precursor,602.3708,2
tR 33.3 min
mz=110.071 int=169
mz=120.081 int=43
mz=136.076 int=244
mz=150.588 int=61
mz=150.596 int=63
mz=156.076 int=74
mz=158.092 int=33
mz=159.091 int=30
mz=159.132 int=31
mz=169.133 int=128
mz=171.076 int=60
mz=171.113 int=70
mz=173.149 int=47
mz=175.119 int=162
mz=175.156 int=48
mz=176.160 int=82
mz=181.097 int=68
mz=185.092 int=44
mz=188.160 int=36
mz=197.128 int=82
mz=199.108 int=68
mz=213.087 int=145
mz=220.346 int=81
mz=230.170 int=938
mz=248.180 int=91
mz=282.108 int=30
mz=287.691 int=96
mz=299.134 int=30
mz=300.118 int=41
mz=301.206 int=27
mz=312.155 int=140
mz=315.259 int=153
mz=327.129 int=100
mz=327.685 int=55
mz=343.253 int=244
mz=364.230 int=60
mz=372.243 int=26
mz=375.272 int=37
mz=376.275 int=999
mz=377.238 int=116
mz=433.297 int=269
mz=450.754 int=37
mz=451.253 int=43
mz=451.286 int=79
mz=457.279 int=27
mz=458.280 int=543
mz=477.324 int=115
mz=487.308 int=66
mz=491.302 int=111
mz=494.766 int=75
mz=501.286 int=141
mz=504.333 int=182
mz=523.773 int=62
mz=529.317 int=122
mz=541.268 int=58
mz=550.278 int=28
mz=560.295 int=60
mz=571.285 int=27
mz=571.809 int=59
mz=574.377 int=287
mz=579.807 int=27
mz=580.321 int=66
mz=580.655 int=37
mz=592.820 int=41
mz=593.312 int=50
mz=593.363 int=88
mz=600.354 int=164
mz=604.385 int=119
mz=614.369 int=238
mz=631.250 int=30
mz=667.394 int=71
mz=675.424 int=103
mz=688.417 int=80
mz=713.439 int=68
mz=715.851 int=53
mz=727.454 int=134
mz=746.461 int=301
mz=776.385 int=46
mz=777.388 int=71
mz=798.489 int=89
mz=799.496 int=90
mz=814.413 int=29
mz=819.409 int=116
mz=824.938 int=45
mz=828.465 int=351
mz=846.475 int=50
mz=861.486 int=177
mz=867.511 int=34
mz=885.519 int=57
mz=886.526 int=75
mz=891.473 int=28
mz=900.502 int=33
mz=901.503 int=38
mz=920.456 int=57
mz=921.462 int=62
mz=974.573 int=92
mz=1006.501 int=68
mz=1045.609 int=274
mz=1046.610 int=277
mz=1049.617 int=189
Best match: [+229.1629]-LDAALDK[+229.1629] (0.99)
Modified residues: a TMT 6/10/11-plex tag on the N-terminus and a TMT 6/10/11-plex tag on K7
Elemental formula: C48[13C]8H96N10[15N]2O16
Error: -0.5 ppm
Matched intensity: 39%
Backbone bonds with an ion: 6 of 6
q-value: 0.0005
Observed mass: 1202.727 Da
Matched peaks:
  230.170 intact tag
  315.259 a1
  343.253 b1
  376.275 y1
  458.280 b2
  491.302 y2
  529.317 b3
  593.363 p-H2O 2+
  600.354 b4
  604.385 y3
  675.424 y4
  713.439 b5
  746.461 y5
  828.465 b6
  861.486 y6

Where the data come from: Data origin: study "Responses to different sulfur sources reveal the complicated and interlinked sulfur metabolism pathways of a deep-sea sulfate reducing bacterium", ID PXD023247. Derived from Oceanidesulfovibrio marinus. Sample conditions: run type: fraction series; strain: CS1; material: cells. Enzyme used for proteolysis: trypsin. Recorded with HCD fragmentation (instrument: Q Exactive Plus).